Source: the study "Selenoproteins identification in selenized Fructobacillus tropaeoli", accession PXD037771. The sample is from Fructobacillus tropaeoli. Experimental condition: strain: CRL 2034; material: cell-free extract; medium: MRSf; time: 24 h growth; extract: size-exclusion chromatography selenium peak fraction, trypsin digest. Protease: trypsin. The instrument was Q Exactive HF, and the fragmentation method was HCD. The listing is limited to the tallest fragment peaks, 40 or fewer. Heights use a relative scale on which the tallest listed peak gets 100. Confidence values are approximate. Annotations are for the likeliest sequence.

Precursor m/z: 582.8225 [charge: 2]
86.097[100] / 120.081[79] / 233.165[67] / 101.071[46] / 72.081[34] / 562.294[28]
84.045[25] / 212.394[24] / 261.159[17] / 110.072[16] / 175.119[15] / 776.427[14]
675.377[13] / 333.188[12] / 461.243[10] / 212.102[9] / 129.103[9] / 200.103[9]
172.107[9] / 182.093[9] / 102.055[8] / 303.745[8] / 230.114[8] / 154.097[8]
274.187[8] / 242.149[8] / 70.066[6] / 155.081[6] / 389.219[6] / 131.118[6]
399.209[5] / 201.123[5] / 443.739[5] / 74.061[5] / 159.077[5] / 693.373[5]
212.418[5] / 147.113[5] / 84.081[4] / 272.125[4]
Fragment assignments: 86.10 imm L/I; 120.08 imm F; 233.17 a2; 101.07 imm Q; 562.29 y5; 84.05 imm Q-NH3; 261.16 b2; 175.12 y1; 776.43 y7; 675.38 y6; 333.19 y3; 461.24 y4; 212.10 int(QT-H2O); 230.11 int(QT); 242.15 int(LQ); 389.22 b3; 443.74 y8-H2O++; 74.06 imm T; 159.08 int(TG)
Best hit: FLQTLTQTGR - 99%
Modifications: none | Elemental formula: C51H85N15O16 | Mass error: +0.5 ppm | Intensity explained: 71% | Cleavages seen: 7 of 9 | Source protein: DNA polymerase I (polA, A0ABM9MRW5) | Location: 625-634